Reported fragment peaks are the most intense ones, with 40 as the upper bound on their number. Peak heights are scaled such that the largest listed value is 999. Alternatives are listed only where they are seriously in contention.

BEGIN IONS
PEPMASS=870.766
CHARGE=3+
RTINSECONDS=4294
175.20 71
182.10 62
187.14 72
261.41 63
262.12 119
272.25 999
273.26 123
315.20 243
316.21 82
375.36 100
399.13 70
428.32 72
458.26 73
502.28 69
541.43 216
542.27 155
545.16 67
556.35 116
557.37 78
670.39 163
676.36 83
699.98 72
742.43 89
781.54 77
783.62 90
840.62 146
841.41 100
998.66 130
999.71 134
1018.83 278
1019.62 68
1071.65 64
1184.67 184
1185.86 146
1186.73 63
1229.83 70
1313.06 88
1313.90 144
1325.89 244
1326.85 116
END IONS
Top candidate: NM(ox)ITVPVENGTIPHEIVGENSTSR
Confidence: fairly high
Other candidates: none
Modified residues: oxidation on M2; Formula: C109H180N32O40S; Matched intensity: 22%; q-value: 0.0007; Protein match: Small ribosomal subunit protein uS5 (rpsE, Q9RSL1); Location: 76-99; Protein's organism: Deinococcus radiodurans; Measured neutral mass: 2609.276 Da; Order not fixed by the main ion series: N1-I3, T4-V5, P6-G10, T11-I12, P13-S21, T22-S23
Labelled peaks:
175.20: y_1
182.10: y_3^2
1325.89: y_12
1018.83: y_19^2
375.36: b_3
1071.65: b_10
676.36: y_6-NH3
458.26: b_4-H2O
262.12: b_2 or y_2
1326.85: y_12 iso1

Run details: The digestion used trypsin. These are HCD spectra. The fragment scans are low resolution (about ±0.5 m/z).